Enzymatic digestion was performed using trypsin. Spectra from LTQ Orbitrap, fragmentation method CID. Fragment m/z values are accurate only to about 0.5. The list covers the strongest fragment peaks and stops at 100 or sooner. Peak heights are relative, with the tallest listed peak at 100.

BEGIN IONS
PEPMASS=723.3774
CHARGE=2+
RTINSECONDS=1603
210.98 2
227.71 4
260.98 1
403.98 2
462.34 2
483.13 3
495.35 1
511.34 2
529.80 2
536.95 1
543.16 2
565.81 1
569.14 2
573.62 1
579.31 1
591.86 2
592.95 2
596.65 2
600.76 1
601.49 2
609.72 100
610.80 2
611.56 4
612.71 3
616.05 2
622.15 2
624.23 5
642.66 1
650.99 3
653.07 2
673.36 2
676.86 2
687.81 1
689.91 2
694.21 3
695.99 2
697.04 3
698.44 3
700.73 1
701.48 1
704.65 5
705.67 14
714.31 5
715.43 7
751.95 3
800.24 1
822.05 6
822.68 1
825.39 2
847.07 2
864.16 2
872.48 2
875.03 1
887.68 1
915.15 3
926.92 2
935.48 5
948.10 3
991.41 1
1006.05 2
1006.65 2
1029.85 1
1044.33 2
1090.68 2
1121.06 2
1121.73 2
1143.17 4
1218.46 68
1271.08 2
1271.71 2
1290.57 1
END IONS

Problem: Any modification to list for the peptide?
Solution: No, none.

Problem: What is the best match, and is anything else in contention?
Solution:
1. VQPDAIQYDLQR (prob. 0.99)

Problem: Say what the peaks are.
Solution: {"y10++": 609.72, "y10": 1218.46, "y6": 822.05, "b2": 227.71, "b10": 1143.17, "y5": 694.21, "b7": 751.95, "b8": 915.15, "y8": 1006.05, "y5-NH3": 676.86}

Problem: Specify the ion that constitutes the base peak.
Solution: m/z 609.72 corresponds to y10++, i.e. the last 10 residues (PDAIQYDLQR), charge 2+.

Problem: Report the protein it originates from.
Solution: NADH:ubiquinone reductase (non-electrogenic) (C8U37_11119, A0A2T5IJB6), residues 57 to 68.

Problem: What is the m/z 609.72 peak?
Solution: The identity of the m/z 609.72 peak is y10++: the last 10 residues (PDAIQYDLQR), charge 2+.

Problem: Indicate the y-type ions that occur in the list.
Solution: y5, y6, y8 and y10.